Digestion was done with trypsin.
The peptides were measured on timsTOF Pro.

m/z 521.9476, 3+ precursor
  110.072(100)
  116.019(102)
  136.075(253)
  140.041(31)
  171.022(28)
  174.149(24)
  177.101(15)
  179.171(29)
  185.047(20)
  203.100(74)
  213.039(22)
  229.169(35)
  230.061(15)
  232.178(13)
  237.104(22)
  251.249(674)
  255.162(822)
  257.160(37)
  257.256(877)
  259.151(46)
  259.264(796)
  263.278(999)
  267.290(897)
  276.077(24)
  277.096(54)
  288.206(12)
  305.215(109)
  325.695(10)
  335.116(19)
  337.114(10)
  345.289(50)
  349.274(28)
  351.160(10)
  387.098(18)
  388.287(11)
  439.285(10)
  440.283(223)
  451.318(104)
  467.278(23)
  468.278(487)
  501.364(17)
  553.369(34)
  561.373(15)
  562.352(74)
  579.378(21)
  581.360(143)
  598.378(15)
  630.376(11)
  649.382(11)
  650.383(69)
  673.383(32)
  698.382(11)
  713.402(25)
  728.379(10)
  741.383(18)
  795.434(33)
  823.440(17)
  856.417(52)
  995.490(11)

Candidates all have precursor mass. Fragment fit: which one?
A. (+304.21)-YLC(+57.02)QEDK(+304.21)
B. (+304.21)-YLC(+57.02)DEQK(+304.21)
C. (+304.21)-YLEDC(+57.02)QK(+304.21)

Option B: (+304.21)-YLC(+57.02)DEQK(+304.21). How many b and y ions does each candidate match? 5 for A, 7 for B and 4 for C.

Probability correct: 99%
Ions assigned:
468.278,b1
136.075,imm(Y)
440.283,a1
581.360,b2
305.215,cleaved tag
451.318,y1
562.352,y2-NH3
856.417,b4
553.369,a2
713.402,a3
579.378,y2
741.383,b3
823.440,y4